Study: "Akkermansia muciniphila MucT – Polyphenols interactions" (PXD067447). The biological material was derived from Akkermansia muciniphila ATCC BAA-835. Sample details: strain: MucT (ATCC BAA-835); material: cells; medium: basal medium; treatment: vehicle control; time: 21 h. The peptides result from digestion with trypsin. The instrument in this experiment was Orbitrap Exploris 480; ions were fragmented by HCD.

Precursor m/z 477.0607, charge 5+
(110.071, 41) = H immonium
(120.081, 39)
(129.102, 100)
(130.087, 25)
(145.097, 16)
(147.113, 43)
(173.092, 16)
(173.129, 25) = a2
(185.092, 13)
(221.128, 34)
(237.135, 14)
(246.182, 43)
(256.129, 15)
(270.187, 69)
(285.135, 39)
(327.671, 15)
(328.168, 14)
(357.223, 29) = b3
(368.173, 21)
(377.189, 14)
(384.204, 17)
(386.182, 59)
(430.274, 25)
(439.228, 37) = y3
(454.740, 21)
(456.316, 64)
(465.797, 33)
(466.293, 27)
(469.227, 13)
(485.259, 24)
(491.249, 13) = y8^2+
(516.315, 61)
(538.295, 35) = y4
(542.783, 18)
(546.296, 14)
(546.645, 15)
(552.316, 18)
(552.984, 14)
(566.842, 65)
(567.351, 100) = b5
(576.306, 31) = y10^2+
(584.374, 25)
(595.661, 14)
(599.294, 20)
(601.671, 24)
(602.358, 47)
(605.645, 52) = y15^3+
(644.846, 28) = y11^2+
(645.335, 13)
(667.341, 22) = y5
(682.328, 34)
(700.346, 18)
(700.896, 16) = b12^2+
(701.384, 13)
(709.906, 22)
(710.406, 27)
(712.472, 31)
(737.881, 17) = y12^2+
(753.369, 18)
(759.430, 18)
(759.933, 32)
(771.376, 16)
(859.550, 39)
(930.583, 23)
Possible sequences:
1. SLRPLPDKWHGLADKEVTYR	90%
Molecular formula: C108H169N31O30; Share of listed intensity explained: 23%; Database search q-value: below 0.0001; Neutral mass: 2380.267 Da
Probably co-isolated: TFHVGGTATTAFKQPIVK [z=4] - y1 147.11, y2 246.18, b3 386.18, y4 456.32, y5 584.37, b6 599.29, y6 712.47, b8 771.38